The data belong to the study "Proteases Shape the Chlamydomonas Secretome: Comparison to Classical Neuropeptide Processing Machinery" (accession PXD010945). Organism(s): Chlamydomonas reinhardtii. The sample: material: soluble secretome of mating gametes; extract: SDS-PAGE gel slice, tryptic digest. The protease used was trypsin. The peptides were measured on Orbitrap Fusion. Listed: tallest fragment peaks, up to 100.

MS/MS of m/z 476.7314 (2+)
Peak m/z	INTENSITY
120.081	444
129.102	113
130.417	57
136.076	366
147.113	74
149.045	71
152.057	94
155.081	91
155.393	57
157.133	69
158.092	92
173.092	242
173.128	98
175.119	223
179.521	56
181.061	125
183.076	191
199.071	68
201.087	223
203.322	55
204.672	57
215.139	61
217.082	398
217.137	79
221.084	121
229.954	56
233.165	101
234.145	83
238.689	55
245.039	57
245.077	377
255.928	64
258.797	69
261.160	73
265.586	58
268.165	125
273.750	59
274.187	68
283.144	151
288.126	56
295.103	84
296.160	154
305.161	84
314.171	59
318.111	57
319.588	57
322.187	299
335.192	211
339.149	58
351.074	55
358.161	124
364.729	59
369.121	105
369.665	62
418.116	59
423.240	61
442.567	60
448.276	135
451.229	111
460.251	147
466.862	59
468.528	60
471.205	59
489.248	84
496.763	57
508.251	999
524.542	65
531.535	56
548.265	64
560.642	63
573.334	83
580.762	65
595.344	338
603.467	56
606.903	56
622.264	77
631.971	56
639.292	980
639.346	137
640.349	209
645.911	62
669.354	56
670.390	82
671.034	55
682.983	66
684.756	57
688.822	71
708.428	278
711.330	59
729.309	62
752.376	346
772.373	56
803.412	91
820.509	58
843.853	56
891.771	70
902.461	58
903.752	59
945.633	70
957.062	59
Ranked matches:
* EAIMGEFR [99%]
PTMs: none | Bond coverage: 6 of 7 | Protein's organism: Chlamydomonas reinhardtii | Neutral mass: 951.448 Da
Ion assignments:
immonium F 120.081
y1-NH3 158.092
a2 173.092
y1 175.119
b2-H2O 183.076
b2 201.087
b3-H2O 296.160
y2-NH3 305.161
b3 314.171
int. MGE 318.111
y2 322.187
y3 451.229
y4 508.251
y5-NH3 622.264
y5 639.292
y6 752.376